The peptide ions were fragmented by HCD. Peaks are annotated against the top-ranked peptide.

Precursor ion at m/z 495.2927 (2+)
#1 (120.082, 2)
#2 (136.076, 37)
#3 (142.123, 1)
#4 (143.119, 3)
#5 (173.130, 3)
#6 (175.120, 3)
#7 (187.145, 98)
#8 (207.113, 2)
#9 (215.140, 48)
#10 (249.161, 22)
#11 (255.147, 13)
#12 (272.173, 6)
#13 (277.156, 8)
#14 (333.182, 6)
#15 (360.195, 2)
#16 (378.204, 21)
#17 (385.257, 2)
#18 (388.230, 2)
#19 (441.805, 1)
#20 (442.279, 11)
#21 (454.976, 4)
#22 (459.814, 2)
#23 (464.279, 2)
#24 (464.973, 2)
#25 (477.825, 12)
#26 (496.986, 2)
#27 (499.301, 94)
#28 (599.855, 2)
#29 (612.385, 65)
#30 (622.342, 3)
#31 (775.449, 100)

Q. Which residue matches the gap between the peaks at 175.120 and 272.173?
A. The difference is 97.053, which corresponds to proline (P), residue mass 97.053.

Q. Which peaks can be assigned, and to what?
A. 175.120 y1 | 272.173 y2 | 385.257 y3 | 442.279 y4 | 499.301 y5 | 612.385 y6 | 775.449 y7 | 388.230 y7^2+ | 215.140 b2 | 378.204 b3 | 255.147 y2-NH3 | 360.195 b3-H2O | 187.145 a2 | 249.161 internal LY-CO | 277.156 internal LY | 136.076 imm(Y)

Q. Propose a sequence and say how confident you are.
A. TLYLGGLPR
Estimated probability: 99%
Not ruled out: -

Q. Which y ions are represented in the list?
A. y1, y2, y3, y4, y5, y6 and y7.